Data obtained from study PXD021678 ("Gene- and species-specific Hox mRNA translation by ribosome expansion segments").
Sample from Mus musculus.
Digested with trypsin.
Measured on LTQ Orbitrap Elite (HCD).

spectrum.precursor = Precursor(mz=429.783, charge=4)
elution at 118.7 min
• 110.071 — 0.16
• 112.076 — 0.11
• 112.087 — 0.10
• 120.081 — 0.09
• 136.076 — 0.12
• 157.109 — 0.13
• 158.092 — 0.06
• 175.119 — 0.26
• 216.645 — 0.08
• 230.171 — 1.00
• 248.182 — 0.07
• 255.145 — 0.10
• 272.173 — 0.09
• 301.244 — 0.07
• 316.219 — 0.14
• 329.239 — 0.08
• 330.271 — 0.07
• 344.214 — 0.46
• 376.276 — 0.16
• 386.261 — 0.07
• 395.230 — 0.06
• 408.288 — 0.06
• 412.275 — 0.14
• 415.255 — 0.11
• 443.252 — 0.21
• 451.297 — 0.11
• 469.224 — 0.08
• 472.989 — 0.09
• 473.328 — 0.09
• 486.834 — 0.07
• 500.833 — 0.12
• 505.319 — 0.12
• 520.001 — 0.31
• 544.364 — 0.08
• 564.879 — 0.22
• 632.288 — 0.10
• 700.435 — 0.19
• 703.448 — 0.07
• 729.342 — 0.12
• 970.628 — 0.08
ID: [TMT6plex]-VTK[TMT6plex]NVSK[TMT6plex]PR, probability 99%
Elemental formula: C68[13C]12H141N18[15N]3O19
Calculated monoisotopic mass: 1715.1026 Da
Bonds covered: 5 of 8
From protein: Large ribosomal subunit protein eL36 (Rpl36, P47964)
Residues: 17-25
Precursor neutral mass: 1715.103 Da
Ions assigned:
  175.119 y1 +R
  272.173 y2 +P
  329.239 b1 +[TMT6plex]-V
  451.297 b4^2 +TK[TMT6plex]N
  500.833 b5^2 +V
  157.109 y1-H2O
  158.092 y1-NH3
  255.145 y2-NH3
  412.275 b2-H2O
  301.244 a1
  112.087 imm(R-NH3)
  230.171 intact tag